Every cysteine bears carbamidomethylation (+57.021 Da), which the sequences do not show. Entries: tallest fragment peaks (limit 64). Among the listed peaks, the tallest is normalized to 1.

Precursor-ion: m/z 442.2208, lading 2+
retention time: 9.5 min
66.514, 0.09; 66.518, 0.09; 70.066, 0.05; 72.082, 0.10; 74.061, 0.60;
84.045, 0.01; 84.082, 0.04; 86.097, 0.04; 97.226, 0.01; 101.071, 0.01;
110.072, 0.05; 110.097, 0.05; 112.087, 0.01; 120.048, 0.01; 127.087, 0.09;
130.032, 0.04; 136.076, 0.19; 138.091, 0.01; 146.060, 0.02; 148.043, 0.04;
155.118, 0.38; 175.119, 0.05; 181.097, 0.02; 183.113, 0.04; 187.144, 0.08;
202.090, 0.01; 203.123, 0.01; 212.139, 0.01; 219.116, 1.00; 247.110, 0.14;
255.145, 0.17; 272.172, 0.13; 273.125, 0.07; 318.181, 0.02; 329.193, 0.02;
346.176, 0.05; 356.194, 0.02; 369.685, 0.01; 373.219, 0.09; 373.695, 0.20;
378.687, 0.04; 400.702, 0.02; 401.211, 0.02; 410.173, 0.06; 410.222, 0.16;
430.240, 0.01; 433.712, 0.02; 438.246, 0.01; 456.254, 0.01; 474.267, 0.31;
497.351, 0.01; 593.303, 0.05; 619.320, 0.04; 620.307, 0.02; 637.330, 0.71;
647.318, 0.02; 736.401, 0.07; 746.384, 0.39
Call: M[Oxidation]VYTTPR - confident
PTMs: oxidation on M1
Calculated monoisotopic mass: 882.4269 Da
Backbone bonds with an ion: 6 of 6
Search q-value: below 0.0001
Observed mass: 882.427 Da
Assignments: 70.066 imm(P) | 72.082 imm(V) | 74.061 imm(T) | 112.087 imm(R-NH3) | 120.048 a(1) | 136.076 imm(Y) | 175.119 y(1) | 183.113 b(2)-CH4SO | 219.116 a(2) | 247.110 b(2) | 255.145 y(2)-NH3 | 272.172 y(2) | 346.176 b(3)-CH4SO | 356.194 y(3)-NH3 | 373.219 y(3) | 410.173 b(3) | 410.222 precursor-CH4SO 2+ | 433.712 precursor-NH3 2+ | 456.254 y(4)-H2O | 474.267 y(4) | 619.320 y(5)-H2O | 620.307 y(5)-NH3 | 637.330 y(5) | 736.401 y(6)

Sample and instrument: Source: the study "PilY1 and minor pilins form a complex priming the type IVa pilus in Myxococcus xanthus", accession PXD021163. Species of origin: Myxococcus xanthus DK 1622. Experimental condition: strain: DK1622 derivative. Proteins were subjected to digestion with trypsin. Instrument | Q Exactive.